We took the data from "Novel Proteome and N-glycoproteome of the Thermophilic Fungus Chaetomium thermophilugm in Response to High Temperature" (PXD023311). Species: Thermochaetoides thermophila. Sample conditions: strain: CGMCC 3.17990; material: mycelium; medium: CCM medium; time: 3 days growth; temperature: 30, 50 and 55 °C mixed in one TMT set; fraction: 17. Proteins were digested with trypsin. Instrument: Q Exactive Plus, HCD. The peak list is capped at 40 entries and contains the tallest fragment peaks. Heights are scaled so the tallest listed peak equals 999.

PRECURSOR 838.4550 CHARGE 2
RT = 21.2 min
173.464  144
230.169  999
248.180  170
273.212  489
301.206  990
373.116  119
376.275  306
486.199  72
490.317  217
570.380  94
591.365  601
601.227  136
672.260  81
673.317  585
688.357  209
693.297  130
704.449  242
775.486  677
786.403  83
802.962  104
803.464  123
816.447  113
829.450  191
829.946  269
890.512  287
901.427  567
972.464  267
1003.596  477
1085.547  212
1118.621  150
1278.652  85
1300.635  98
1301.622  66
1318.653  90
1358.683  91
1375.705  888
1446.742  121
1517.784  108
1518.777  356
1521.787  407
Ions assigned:
y(1): 376.275
y(2): 490.317
y(3): 591.365
y(4): 704.449
y(5): 775.486
y(6): 890.512
y(7): 1003.596
y(8): 1118.621
y(9): 1278.652
y(10): 1375.705
y(10)++: 688.357
b(1): 301.206
b(4): 673.317
b(5): 786.403
b(6): 901.427
b(7): 972.464
b(8): 1085.547
b(10): 1300.635
y(10)-NH3: 1358.683
a(1): 273.212
p-H2O++: 829.450
p-NH3++: 829.946
PC[Carbamidomethyl]D internal: 373.116
PC[Carbamidomethyl]DL internal: 486.199
PC[Carbamidomethyl]DLD internal: 601.227
PC[Carbamidomethyl]DLDA internal: 672.260
cleaved tag: 230.169
Putative peptide: [TMT6plex]-APC[Carbamidomethyl]DLDAITNK[TMT6plex]
Posterior probability: 99%
Other candidates: n/a
Modifications: a TMT 6/10/11-plex tag on the N-terminus, carbamidomethylation on C3 and a TMT 6/10/11-plex tag on K11 | Molecular formula: C66[13C]8H124N16[15N]2O23S | Precursor error: -3.7 ppm | Intensity explained: 82% | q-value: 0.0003 | Organism: Chaetomium thermophilum | Order not fixed by the main ion series: none